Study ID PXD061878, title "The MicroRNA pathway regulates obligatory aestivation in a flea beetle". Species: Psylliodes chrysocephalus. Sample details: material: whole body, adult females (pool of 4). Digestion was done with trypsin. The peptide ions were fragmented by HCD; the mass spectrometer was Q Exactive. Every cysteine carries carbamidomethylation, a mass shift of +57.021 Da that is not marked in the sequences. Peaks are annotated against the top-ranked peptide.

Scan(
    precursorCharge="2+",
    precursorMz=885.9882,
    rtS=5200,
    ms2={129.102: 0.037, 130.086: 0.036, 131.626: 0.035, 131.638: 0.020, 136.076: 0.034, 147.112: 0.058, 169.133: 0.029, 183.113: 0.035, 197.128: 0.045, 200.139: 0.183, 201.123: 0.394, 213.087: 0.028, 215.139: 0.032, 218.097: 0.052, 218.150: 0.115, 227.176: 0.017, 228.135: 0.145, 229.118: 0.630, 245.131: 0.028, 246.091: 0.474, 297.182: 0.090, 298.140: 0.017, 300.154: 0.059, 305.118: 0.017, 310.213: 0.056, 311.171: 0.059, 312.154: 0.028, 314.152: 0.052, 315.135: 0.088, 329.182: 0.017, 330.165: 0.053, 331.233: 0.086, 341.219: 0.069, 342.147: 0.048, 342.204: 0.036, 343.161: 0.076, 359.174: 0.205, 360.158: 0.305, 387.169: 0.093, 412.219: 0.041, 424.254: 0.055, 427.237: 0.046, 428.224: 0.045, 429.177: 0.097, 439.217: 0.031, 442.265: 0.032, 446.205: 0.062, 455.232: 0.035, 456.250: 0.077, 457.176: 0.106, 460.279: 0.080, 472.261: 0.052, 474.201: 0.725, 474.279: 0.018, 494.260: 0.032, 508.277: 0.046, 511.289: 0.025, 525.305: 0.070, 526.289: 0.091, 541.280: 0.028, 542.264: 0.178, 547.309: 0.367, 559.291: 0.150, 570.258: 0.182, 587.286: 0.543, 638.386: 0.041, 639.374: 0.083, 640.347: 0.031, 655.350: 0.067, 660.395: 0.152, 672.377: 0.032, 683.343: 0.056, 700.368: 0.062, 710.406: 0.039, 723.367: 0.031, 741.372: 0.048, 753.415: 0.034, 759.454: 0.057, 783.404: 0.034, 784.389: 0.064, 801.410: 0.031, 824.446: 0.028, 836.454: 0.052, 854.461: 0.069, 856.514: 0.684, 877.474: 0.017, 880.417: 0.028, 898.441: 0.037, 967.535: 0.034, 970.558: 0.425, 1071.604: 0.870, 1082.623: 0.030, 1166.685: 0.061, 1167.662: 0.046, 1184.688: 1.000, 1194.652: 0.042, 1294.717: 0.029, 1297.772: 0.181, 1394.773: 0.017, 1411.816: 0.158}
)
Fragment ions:
147.11 → y1
218.15 → y2
331.23 → y3
460.28 → y4
547.31 → y5
660.40 → y6
759.45 → y7
856.51 → y8
970.56 → y9
1071.60 → y10
1184.69 → y11
1297.77 → y12
1411.82 → y13
229.12 → b2
360.16 → b3
474.20 → b4
587.29 → b5
700.37 → b6
801.41 → b7
129.10 → y1-H2O
130.09 → y1-NH3
200.14 → y2-H2O
442.27 → y4-H2O
1166.69 → y11-H2O
1167.66 → y11-NH3
342.15 → b3-H2O
457.18 → b4-NH3
570.26 → b5-NH3
683.34 → b6-NH3
783.40 → b7-H2O
784.39 → b7-NH3
898.44 → b8-NH3
201.12 → a2
446.21 → a4
559.29 → a5
672.38 → a6
877.47 → precursor-NH3²⁺
169.13 → internal PV-CO
197.13 → internal PV
215.14 → internal LT
218.10 → internal MN-CO
227.18 → internal IL
228.14 → internal NI
245.13 → internal LM
246.09 → internal MN
310.21 → internal PVI
311.17 → internal NPV
312.15 → internal ISE-H2O
329.18 → internal LTN
330.17 → internal ISE
341.22 → internal NIL
359.17 → internal LMN
412.22 → internal TNPV
424.25 → internal NPVI
472.26 → internal LMNI
526.29 → internal PVISE
639.37 → internal PVISEI
Interpretation: DLMNILTNPVISEIAK, probability 0.99
Mods: none
Precursor error: +1.2 ppm
Matched intensity: 83%
Backbone bonds with an ion: 14 of 15
From protein: NADP-dependent oxidoreductase domain-containing protein (PSYICH_LOCUS2771, A0A9P0CIH6)
Position in protein: 128-143
Species: Psylliodes chrysocephalus
Precursor neutral mass: 1769.962 Da
Order taken from the database: D1-L2